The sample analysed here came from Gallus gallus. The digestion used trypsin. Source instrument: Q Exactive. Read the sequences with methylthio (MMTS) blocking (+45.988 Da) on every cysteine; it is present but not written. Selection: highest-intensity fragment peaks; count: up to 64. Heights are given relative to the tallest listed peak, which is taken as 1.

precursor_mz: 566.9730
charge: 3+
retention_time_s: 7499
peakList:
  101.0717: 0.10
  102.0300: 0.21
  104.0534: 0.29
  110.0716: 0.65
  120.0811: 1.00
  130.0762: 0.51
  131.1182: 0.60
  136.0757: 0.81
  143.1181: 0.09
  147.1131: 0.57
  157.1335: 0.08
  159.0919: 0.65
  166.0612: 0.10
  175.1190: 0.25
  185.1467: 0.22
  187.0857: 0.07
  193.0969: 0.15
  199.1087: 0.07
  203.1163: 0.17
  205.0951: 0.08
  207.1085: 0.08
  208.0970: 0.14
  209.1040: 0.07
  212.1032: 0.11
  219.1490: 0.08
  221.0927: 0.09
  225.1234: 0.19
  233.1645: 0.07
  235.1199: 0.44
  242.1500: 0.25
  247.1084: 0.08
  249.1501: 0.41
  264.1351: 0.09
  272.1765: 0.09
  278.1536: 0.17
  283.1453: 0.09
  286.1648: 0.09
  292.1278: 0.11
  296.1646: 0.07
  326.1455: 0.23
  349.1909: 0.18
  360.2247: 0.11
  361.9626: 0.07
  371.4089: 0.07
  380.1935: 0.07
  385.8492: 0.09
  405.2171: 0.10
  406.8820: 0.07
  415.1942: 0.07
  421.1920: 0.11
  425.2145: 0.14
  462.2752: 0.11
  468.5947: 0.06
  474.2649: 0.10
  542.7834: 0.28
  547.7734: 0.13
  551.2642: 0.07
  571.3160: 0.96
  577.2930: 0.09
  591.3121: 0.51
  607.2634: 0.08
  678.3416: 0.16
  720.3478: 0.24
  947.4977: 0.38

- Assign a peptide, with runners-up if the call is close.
  * LQYLPHADWIIAMK, probability 0.99

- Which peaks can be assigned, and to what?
  147.11  y1
278.15  y2
349.19  y3
462.28  y4
947.50  y8
542.78  y9 2+
591.31  y10 2+
242.15  b2
405.22  b3
225.12  b2-NH3
607.26  internal PHADW
720.35  internal PHADWI
101.07  imm Q
104.05  imm M
110.07  imm H
136.08  imm Y
159.09  imm W

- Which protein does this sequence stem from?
  ATP binding cassette subfamily C member 9 (ABCC9, A0A8V0YKP2), residues 915 to 928; the same sequence is also encoded elsewhere (other genes: 1).

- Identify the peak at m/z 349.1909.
  You are looking at y3 at m/z 349.1909, which corresponds to the last 3 residues (AMK), charge 1+.